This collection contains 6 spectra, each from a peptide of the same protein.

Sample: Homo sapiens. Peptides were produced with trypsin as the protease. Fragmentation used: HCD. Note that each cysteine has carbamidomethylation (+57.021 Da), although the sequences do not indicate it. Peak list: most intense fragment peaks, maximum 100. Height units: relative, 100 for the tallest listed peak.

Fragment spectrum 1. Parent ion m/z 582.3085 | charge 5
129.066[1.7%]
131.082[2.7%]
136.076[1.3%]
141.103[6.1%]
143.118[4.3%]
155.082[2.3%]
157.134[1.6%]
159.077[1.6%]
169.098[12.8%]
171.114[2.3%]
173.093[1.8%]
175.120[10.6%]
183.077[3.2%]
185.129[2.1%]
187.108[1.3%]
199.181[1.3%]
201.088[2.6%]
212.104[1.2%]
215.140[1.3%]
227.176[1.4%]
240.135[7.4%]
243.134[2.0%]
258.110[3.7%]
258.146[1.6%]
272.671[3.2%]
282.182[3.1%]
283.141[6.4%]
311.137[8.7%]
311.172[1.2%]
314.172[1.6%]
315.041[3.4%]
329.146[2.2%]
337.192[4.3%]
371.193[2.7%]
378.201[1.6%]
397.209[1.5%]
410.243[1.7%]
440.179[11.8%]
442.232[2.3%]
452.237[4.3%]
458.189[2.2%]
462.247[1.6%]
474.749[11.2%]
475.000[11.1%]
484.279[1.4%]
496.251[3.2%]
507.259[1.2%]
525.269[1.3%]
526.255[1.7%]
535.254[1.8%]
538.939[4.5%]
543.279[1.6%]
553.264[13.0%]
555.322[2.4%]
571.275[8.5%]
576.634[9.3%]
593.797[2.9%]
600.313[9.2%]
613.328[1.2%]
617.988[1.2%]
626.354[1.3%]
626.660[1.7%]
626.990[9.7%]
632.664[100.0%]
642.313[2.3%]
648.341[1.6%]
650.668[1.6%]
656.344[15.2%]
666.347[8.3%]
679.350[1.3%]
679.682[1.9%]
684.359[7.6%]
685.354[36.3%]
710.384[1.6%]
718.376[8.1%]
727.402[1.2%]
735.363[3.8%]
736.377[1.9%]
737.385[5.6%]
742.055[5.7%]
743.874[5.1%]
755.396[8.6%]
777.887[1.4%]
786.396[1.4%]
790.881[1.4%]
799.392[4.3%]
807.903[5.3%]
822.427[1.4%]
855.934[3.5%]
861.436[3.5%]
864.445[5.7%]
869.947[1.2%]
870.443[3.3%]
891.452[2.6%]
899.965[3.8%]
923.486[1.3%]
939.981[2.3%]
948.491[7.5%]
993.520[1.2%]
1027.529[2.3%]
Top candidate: EAGAELLAVSAPALQGSRPGETEENVRR
P(correct): 99%
Matched peaks:
632.664: y17+++
685.354: y19+++
656.344: y18+++
553.264: b6-H2O
169.098: int. AP
440.179: b5-H2O
175.120: y1
576.634: y15+++
600.313: y16+++
311.137: b4-H2O
755.396: b8
571.275: b6
666.347: b7-H2O
718.376: y20+++
684.359: b7
948.491: y17++
240.135: int. APA
141.103: int. AP-CO
864.445: y15++
742.055: y21+++
737.385: b8-H2O
807.903: y14++
743.874: y13++
538.939: y14+++
452.237: y7++
799.392: y14-NH3++
143.118: int. AV-CO
337.192: y5++
735.363: y13-NH3++
899.965: y16++
258.110: b3
855.934: y15-NH3++
183.077: b2-H2O
496.251: y13+++
272.671: y4++
282.182: int. PAL
593.797: y10++
131.082: int. SA-CO
371.193: int. GAEL
201.088: b2
891.452: y16-NH3++
939.981: y17-NH3++
1027.529: y19++
155.082: int. PG
171.114: int. AV
458.189: b5
329.146: b4
185.129: int. LA
243.134: int. EL
173.093: a2
410.243: int. PALQ
129.066: int. AG
258.146: int. AVS
543.279: a6
314.172: int. AEL
157.134: int. LA-CO
159.077: int. SA
227.176: int. LL
199.181: int. LL-CO
923.486: b10-H2O
215.140: int. EL-CO
187.108: int. VS
727.402: a8

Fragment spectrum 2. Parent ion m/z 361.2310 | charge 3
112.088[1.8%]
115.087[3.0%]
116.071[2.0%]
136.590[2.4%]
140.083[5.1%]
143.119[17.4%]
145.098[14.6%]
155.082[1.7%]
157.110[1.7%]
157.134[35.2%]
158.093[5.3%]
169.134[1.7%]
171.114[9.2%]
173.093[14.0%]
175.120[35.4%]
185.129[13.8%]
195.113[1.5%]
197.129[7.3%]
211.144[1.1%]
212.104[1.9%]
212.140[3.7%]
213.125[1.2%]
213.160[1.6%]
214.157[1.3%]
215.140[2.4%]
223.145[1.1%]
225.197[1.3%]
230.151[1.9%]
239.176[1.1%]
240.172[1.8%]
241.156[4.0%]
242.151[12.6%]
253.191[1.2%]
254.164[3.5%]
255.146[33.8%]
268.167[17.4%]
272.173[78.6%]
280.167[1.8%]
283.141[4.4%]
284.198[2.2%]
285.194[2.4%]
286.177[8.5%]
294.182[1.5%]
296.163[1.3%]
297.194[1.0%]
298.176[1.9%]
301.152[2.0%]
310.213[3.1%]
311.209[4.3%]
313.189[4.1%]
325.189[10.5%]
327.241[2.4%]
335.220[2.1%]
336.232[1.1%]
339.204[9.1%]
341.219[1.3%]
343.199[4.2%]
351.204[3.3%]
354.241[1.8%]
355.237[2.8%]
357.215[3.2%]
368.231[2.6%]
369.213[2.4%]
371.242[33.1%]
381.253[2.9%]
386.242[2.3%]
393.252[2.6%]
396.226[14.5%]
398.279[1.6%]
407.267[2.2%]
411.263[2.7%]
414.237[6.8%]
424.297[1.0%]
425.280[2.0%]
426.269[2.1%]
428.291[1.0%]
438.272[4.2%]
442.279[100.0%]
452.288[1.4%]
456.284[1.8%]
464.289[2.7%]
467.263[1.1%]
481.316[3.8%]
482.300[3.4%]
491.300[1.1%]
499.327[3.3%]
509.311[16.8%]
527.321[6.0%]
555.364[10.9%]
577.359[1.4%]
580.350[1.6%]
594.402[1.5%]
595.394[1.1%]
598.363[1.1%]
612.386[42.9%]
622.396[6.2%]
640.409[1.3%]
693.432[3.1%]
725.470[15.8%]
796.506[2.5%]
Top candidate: ALTALGLAVPR
P(correct): 99%
Matched peaks:
442.279: y4
272.173: y2
612.386: y6
175.120: y1
157.134: a2
255.146: y2-NH3
371.242: y3
143.119: int. LG-CO
268.167: b3-H2O
509.311: b6-H2O
725.470: y7
145.098: int. TA-CO
173.093: int. TA
185.129: b2
242.151: int. ALG
555.364: y5
171.114: int. LG
339.204: b4-H2O
286.177: b3
197.129: int. VP
622.396: b7-H2O
527.321: b6
158.093: y1-NH3
343.199: int. TALG
254.164: y2-H2O
499.327: a6
357.215: b4
693.432: b8-H2O
381.253: int. LAVP
355.237: int. ALGL
796.506: y8
136.590: y2++
215.140: int. LT
284.198: int. LGL
112.088: Imm-R-NH3
169.134: int. VP-CO
157.110: y1-H2O
155.082: int. TA-H2O
452.288: b5-H2O
341.219: int. GLAV
640.409: b7

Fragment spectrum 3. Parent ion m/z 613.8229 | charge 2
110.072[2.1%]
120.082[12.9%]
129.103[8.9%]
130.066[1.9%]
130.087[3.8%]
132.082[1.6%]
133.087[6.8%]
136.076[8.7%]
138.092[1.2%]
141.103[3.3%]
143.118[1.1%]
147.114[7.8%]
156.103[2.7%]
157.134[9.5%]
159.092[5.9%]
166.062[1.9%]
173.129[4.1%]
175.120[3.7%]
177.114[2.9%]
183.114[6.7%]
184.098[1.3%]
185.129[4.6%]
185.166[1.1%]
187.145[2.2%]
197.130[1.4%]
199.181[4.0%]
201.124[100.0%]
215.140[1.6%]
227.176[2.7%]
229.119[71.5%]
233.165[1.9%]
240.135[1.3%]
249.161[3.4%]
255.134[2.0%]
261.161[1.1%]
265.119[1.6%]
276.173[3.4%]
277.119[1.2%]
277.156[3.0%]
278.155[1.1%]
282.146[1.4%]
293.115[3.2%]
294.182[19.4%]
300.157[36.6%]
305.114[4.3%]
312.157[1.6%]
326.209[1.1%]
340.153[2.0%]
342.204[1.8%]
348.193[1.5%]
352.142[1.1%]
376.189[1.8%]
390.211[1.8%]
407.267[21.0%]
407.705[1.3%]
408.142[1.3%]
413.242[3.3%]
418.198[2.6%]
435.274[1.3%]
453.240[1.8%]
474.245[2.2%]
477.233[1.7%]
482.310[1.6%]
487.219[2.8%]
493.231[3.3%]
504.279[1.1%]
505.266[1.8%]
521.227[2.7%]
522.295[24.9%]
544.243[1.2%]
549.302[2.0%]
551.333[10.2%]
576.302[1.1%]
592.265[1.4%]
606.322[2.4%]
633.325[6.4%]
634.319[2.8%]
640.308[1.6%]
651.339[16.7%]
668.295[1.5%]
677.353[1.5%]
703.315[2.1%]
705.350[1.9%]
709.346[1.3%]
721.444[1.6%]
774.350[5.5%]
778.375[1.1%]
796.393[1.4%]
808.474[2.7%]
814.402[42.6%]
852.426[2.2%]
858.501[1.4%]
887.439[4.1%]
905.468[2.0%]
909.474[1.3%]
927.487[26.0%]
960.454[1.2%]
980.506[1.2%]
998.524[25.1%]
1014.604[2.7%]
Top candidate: DLALYEN[Deamidated]LFK
P(correct): 99%
Matched peaks:
201.124: a2
229.119: b2
814.402: y6
300.157: b3
927.487: y7
998.524: y8
522.295: y4
407.267: y3
294.182: y2
651.339: y5
120.082: Imm-F
157.134: int. LA-CO
129.103: y1-H2O
136.076: Imm-Y
147.114: y1
633.325: y5-H2O
185.129: int. LA
130.087: y1-NH3
276.173: y2-H2O
413.242: b4
293.115: int. YE
277.156: y2-NH3
521.227: int. LYEN[Deamidated]
705.350: b6
233.165: int. LF-CO
376.189: int. N[Deamidated]LF
505.266: y4-NH3
477.233: int. ALYE
265.119: int. YE-CO
348.193: int. ALY
677.353: a6
796.393: y6-H2O
282.146: b3-H2O
407.705: y6++
408.142: int. YEN[Deamidated]
909.474: y7-H2O
980.506: y8-H2O
576.302: b5
261.161: int. LF

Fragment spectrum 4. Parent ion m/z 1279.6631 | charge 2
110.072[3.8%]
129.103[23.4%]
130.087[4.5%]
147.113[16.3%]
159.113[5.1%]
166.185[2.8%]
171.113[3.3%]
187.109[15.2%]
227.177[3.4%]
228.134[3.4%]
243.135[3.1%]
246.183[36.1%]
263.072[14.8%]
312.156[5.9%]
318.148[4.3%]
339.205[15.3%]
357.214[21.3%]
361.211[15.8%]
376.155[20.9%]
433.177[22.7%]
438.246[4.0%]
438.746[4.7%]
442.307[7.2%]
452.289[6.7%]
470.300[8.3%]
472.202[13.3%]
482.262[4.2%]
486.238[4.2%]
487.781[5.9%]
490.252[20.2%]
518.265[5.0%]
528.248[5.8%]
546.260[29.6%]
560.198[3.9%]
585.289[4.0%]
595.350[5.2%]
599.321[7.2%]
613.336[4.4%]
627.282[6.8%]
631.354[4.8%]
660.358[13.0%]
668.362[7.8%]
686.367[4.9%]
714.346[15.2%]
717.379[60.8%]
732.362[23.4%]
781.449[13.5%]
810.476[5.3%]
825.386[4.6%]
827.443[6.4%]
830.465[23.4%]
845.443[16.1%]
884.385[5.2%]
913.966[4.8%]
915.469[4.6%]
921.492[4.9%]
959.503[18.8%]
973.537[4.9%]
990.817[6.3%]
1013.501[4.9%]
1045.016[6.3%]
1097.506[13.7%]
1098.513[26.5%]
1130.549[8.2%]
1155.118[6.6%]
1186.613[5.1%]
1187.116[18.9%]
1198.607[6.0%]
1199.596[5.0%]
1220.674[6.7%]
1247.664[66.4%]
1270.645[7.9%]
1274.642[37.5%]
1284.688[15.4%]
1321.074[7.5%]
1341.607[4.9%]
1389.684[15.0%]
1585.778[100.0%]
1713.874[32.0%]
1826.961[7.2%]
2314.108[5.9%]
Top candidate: SVIGLM[Oxidation]DIKPVDWEEIGGLEDVK
P(correct): 99%
Matched peaks:
1585.778: y14
1247.664: precursor-CH4SO++
717.379: y7
1274.642: y11
246.183: y2
1713.874: y15
129.103: y1-H2O
830.465: y8
732.362: b7
433.177: int. GLM[Oxidation]D
357.214: b4
376.155: int. LM[Oxidation]D
490.252: y4
959.503: y9
147.113: y1
845.443: b8
361.211: y3
1284.688: b12
339.205: b4-H2O
187.109: b2
714.346: b7-H2O
263.072: int. M[Oxidation]D
781.449: b8-CH4SO
660.358: y6
470.300: b5
1270.645: precursor-H2O++
668.362: b7-CH4SO
599.321: b6-H2O
1826.961: y16
627.282: int. PVDWE
452.289: b5-H2O
827.443: b8-H2O
1045.016: y18++
312.156: int. PVD
159.113: a2
1186.613: y21++
973.537: b9
130.087: y1-NH3
318.148: int. GLM[Oxidation]
560.198: int. DWEE
228.134: int. IGG
171.113: int. IG
243.135: int. EI

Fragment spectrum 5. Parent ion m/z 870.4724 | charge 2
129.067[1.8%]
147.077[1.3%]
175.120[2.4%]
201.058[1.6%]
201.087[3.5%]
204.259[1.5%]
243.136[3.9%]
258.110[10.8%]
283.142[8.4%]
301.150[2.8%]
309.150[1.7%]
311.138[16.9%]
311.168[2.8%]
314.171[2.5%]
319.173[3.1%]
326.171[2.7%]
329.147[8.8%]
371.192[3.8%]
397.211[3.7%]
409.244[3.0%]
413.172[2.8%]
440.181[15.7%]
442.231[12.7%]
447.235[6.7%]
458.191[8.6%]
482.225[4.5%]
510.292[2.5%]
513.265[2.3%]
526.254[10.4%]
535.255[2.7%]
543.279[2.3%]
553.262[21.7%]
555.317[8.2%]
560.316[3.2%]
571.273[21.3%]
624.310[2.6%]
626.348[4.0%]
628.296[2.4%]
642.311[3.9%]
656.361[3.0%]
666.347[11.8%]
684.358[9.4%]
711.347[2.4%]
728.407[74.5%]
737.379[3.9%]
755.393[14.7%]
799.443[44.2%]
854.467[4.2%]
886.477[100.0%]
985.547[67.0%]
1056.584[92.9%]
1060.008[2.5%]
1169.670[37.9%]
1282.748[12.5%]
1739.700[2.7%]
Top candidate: EAGAELLAVSAPALQGSR
P(correct): 99%
Matched peaks:
886.477: y9
1056.584: y11
728.407: y7
985.547: y10
799.443: y8
1169.670: y12
553.262: b6-H2O
571.273: b6
311.138: b4-H2O
440.181: b5-H2O
755.393: b8
1282.748: y13
666.347: b7-H2O
258.110: b3
684.358: b7
329.147: b4
458.191: b5
447.235: y4
854.467: b9
737.379: b8-H2O
243.136: int. EL
371.192: int. GAEL
201.087: b2
560.316: y5
319.173: y3
656.361: a7
301.150: a4
314.171: int. AEL
175.120: y1
543.279: a6
129.067: int. AG

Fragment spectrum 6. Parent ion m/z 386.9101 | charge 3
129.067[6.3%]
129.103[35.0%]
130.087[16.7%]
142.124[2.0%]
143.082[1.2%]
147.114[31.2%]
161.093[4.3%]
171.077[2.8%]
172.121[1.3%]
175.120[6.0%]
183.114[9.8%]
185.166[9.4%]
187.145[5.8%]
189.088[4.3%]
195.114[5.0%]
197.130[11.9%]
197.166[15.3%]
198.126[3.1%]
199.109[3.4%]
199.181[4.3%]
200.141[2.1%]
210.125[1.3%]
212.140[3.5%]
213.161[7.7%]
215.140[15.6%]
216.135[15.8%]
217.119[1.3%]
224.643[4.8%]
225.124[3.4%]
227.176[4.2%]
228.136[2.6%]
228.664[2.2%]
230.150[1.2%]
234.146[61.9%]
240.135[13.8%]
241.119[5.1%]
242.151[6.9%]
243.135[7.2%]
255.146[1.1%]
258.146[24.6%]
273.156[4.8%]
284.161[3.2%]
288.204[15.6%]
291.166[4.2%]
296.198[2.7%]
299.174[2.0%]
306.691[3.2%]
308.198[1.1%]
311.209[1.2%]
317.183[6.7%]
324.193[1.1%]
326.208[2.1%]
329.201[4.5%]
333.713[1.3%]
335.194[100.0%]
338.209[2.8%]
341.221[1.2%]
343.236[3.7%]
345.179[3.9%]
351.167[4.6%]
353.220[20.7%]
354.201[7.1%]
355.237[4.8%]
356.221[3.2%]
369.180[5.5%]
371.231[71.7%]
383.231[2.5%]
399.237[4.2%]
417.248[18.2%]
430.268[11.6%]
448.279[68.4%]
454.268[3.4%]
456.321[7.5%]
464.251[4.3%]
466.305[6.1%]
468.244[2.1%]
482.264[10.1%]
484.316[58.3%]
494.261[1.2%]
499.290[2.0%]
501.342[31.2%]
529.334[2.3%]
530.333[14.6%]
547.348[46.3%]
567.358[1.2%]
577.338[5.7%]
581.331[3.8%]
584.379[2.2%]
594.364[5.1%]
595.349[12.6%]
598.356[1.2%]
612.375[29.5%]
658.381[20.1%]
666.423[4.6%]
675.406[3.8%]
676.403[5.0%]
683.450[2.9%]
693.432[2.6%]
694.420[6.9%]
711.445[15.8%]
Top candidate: KEILQVITSK
P(correct): 99%
Matched peaks:
335.194: y3
371.231: b3
448.279: y4
234.146: y2
484.316: b4
547.348: y5
129.103: y1-H2O
147.114: y1
612.375: b5
258.146: b2
353.220: b3-H2O
658.381: y6-NH3
130.087: y1-NH3
216.135: y2-H2O
711.445: b6
215.140: int. IT
240.135: b2-H2O
595.349: b5-NH3
197.130: int. IT-H2O
430.268: y4-H2O
185.166: int. VI-CO
213.161: int. VI
456.321: a4
243.135: int. EI
354.201: b3-NH3
694.420: b6-NH3
242.151: int. LQ
317.183: y3-H2O
466.305: b4-H2O
187.145: int. IT-CO
241.119: b2-NH3
594.364: b5-H2O
224.643: y4++
355.237: int. ILQ
329.201: y6-H2O++
199.181: int. IL-CO
189.088: int. TS
161.093: int. TS-CO
227.176: int. IL
675.406: y6
343.236: a3
225.124: int. EI-H2O
356.221: b6++
306.691: b5++
683.450: a6
338.209: y6++
171.077: int. TS-H2O
228.136: int. QV
693.432: b6-H2O
529.334: y5-H2O
584.379: a5
200.141: int. QV-CO
217.119: y2-NH3
230.150: a2
341.221: int. LQV

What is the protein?
ATPase family gene 2 protein homolog B (AFG2B, Q9BVQ7).

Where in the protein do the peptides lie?
ALTALGLAVPR (225-235), EAGAELLAVSAPALQGSR (257-274), EAGAELLAVSAPALQGSRPGETEENVRR (257-284), KEILQVITSK (375-384), SVIGLMDIKPVDWEEIGGLEDVK (451-473), DLALYENLFK (734-743).

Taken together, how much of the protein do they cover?
covered=82; length=753 residues; coverage=11%